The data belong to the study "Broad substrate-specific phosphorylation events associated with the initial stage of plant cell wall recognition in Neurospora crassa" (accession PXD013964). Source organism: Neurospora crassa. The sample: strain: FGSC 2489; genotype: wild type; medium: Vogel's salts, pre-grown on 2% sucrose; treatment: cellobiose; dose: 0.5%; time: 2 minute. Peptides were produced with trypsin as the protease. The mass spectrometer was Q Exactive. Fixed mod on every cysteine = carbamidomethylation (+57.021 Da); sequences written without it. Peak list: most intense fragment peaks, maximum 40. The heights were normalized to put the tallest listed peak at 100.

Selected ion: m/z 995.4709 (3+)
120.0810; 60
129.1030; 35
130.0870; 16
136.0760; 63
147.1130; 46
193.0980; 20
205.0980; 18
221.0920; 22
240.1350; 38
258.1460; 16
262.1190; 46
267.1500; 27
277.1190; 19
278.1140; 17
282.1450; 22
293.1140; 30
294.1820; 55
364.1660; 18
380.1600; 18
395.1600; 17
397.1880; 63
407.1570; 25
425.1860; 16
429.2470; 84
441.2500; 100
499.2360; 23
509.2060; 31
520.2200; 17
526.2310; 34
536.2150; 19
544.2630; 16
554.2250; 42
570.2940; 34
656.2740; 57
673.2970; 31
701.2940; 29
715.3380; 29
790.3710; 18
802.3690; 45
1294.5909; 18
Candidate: GTVIFEQESESAPTTITYDISGNDPNAK
Conf.: fairly high
Calculated monoisotopic mass: 2983.3935 Da
Precursor error: -0.9 ppm
Matched intensity: 34%
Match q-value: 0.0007
Protein match: Superoxide dismutase [Cu-Zn] (sod-1, P07509)
Position in protein: 16-43
Taxon: Neurospora crassa
Stretches of unproven order: G1-V3, I4-I16, T17-I20, G22-D24, P25-A27
Peak labels: y4 (429.2470) | Imm-Y (136.0760) | Imm-F (120.0810) | y1 (147.1130) | y8 (802.3690) | b3-H2O (240.1350) | y1-H2O (129.1030) | y7 (715.3380) | y12 (1294.5909) | y1-NH3 (130.0870) | b3 (258.1460)